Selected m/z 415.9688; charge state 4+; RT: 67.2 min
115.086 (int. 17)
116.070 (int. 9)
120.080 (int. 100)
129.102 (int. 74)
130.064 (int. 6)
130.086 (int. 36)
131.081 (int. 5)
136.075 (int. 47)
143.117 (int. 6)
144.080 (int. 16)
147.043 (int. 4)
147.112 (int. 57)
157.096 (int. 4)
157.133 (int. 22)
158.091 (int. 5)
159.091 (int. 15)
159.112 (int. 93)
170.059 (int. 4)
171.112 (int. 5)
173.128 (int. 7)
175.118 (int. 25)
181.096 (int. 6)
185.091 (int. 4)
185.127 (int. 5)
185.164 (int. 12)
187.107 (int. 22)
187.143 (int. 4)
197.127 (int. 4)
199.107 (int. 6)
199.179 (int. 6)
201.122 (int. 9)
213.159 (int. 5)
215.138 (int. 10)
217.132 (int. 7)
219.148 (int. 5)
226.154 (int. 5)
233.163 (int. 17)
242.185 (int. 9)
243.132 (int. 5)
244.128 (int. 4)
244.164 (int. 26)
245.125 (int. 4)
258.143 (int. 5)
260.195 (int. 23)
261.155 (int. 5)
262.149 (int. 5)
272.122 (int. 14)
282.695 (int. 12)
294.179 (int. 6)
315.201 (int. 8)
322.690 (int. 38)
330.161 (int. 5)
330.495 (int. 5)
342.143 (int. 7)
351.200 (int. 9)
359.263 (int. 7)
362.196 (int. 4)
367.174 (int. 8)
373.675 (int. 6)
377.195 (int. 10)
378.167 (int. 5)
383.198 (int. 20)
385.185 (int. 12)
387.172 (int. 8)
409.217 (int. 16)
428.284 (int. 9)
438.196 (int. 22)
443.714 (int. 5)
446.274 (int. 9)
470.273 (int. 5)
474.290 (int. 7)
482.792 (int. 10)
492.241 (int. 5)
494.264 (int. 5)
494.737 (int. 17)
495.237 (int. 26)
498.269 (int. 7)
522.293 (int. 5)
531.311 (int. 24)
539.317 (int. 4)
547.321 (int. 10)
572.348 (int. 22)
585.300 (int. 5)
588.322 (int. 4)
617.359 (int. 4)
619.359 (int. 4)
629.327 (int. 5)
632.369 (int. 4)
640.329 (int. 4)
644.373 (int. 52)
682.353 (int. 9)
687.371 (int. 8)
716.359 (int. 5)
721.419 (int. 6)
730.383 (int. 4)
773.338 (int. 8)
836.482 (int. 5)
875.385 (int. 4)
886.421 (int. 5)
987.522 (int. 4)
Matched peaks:
ion	m/z
y1 +K	147.112
y2 +I	260.195
y3 +V	359.263
y4 +D	474.290
y5 +G	531.311
b2 +IE	243.132
b7	886.421
b7^2+	443.714
b8^2+ +P	492.241
y1-18	129.102
y1-17	130.086
y2-18	242.185
b6-18^2+	377.195
a2	215.138
a3	330.161
int GDV	272.122
int PFGDVI	629.327
imm F	120.080
ID: IEDRKEDPFGDVIK
Confidence: 99%
PTMs: none
Formula: C73H117N19O25
Calculated mass: 1659.8468 Da
Error: -0.4 ppm
Share of listed intensity explained: 31%
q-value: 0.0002
From protein: RNA helicase (IFIH1, A0A671XWD1)
Position in protein: 524-537
Organism: Sparus aurata
Precursor neutral mass: 1659.846 Da

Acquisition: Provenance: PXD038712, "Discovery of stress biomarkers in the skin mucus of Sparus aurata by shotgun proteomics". The biological material was derived from Sparus aurata. Conditions of this sample: material: skin mucus; treatment: hypoxia. Digest: trypsin. The measurements were made on Q Exactive.